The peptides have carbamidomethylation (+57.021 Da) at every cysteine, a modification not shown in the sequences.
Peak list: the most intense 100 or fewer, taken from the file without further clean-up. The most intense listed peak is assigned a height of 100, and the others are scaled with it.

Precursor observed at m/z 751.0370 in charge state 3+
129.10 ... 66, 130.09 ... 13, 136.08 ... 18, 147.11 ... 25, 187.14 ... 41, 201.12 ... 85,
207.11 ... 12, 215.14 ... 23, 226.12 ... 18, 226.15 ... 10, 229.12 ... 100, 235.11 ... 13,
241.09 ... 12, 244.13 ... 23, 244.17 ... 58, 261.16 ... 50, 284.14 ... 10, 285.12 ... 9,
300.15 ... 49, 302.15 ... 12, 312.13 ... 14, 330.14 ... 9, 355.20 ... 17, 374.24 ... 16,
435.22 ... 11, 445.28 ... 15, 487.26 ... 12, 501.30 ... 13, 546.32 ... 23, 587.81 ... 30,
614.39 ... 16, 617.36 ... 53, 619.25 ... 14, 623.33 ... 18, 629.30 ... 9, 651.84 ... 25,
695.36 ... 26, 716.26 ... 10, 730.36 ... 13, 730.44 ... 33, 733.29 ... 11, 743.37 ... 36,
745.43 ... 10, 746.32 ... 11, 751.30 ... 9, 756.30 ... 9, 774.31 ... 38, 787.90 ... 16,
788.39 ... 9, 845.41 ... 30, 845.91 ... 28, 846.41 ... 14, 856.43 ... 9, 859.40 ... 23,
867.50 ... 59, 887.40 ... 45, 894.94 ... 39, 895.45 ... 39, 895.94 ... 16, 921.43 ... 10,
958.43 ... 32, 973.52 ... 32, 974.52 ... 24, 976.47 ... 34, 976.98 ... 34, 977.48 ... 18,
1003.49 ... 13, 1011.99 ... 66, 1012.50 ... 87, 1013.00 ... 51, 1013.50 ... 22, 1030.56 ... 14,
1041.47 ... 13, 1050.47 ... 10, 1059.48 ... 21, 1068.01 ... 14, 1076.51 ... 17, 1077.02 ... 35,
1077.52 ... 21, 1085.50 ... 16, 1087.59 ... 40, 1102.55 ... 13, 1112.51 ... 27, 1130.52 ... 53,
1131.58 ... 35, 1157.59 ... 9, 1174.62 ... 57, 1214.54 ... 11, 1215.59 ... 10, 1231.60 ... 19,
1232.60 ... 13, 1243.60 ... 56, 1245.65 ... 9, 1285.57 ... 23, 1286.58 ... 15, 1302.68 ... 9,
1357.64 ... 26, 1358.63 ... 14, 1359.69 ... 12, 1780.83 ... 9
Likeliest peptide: VEAYVDNTKEEPMMLKEPK (firm, 99%)
PTMs: none; Formula: C98H159N23O33S2; Calculated monoisotopic mass: 2250.0912 Da; Error: -0.9 ppm; Stretches of unproven order: N7-T8, P12-M13, K16-E17
Marked peaks: y1-18 at 129.10, y1-17 at 130.09, Imm-Y at 136.08, y1 at 147.11, a2 at 201.12, y2-18 at 226.15, b2 at 229.12, y2 at 244.17, b3 at 300.15, y3-18 at 355.20, y8^2 at 487.26, y4 at 501.30, y5 at 614.39, PMMLKE internal at 730.36, y6 at 745.43, y13^2 at 787.90, y13^2 iso1 at 788.39, y14^2 at 845.41, y14^2 iso1 at 845.91, y14^2 iso2 at 846.41, y15^2 at 894.94, y15^2 iso1 at 895.45, y15^2 iso2 at 895.94, y8 at 973.52, y8 iso1 at 974.52, y16^2 at 976.47, y16^2 iso1 at 976.98, y16^2 iso2 at 977.48, y17^2 at 1011.99, y17^2 iso1 at 1012.50, y17^2 iso2 at 1013.00, y17^2 iso3 at 1013.50, y18-17^2 at 1068.01, y18^2 at 1076.51, y18^2 iso1 at 1077.02, y18^2 iso2 at 1077.52, y10 at 1231.60, y10 iso1 at 1232.60, y11 at 1359.69

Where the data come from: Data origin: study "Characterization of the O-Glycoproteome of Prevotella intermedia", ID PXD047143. The biological material was derived from Prevotella intermedia ATCC 25611 = DSM 20706. Sample details: strain: ATCC 25611. Enzyme used for proteolysis: trypsin. Run on Orbitrap Fusion Lumos.